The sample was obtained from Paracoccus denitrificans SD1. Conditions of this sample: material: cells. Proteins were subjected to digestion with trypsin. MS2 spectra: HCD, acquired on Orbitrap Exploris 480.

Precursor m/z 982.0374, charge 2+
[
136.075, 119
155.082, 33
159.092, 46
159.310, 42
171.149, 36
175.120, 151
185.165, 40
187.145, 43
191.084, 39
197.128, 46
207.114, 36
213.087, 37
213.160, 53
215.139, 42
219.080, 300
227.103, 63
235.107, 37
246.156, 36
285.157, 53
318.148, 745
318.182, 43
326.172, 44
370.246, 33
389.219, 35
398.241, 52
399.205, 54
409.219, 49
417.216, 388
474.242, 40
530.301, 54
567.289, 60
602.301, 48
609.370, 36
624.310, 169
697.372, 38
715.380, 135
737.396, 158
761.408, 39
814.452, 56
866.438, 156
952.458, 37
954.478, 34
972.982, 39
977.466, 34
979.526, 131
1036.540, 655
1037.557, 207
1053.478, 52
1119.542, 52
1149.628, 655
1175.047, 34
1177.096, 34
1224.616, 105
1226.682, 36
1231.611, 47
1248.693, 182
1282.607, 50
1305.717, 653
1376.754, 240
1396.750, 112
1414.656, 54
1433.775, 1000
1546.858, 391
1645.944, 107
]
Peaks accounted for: 175.120 is y1 +R, 246.156 is y2 +A, 409.219 is y3 +Y, 567.289 is y5 +SA, 624.310 is y6 +G, 737.396 is y7 +L, 866.438 is y8 +E, 979.526 is y9 +L, 1036.540 is y10 +G, 1149.628 is y11 +I, 1248.693 is y12 +V, 1305.717 is y13 +G, 1376.754 is y14 +A, 1433.775 is y15 +G, 1546.858 is y16 +I, 219.080 is b2 +SM, 318.148 is b3 +V, 417.216 is b4 +V, 530.301 is b5 +I, 715.380 is b8 +GAG, 814.452 is b9 +V, 1226.682 is b13, 399.205 is b4-18, 697.372 is b8-18, 191.084 is a2, 389.219 is a4, 185.165 is int VI-28, 207.114 is int AY-28, 213.160 is int VI, 235.107 is int AY, 285.157 is int GAGV, 136.075 is immonium Y
Assignment: SMVVIGAGVIGLELGSAYAR
Match confidence: confident, 99%
PTMs: none
Formula: C87H147N23O26S
Monoisotopic mass: 1962.0608 Da
Precursor mass error: -0.3 ppm
Backbone bonds with an ion: 17 of 19
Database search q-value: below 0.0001
From protein: Dihydrolipoyl dehydrogenase (Pden_0551, A1AZG9)
Residues: 173-192
Organism: Paracoccus denitrificans
Neutral mass: 1962.060 Da